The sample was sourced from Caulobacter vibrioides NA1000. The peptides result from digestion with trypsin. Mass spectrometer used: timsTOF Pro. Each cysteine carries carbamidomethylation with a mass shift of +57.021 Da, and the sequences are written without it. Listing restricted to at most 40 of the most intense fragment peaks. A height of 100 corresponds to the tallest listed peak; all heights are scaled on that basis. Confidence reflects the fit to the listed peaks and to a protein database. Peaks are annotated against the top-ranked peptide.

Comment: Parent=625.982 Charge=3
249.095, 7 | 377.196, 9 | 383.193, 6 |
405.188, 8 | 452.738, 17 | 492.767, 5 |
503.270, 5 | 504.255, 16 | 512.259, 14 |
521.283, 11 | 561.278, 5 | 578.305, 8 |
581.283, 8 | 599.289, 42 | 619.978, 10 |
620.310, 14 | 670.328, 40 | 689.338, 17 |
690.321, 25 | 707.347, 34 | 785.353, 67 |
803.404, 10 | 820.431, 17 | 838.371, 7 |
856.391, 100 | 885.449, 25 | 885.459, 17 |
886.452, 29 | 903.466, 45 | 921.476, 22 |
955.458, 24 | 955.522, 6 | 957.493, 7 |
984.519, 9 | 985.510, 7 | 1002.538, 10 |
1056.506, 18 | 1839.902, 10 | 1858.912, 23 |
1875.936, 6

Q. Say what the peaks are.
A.
m/z 512.259: y4
m/z 599.289: y5 +S
m/z 670.328: y6 +A
m/z 785.353: y7 +D
m/z 856.391: y8 +A
m/z 955.458: y9 +V
m/z 1056.506: y10 +T
m/z 521.283: b5
m/z 578.305: b6 +G
m/z 707.347: b7 +E
m/z 820.431: b8 +I
m/z 921.476: b9 +T
m/z 581.283: y5-H2O
m/z 249.095: b2-NH3
m/z 405.188: b4-NH3
m/z 503.270: b5-H2O
m/z 504.255: b5-NH3
m/z 561.278: b6-NH3
m/z 689.338: b7-H2O
m/z 690.321: b7-NH3
m/z 803.404: b8-NH3
m/z 903.466: b9-H2O
m/z 1002.538: b10-H2O
m/z 619.978: precursor-H2O+++
m/z 620.310: precursor-NH3+++
m/z 1875.936: precursor

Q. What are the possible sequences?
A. QHGVVGEITVADASEAHR, probability 99%

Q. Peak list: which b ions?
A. b5, b6, b7, b8 and b9.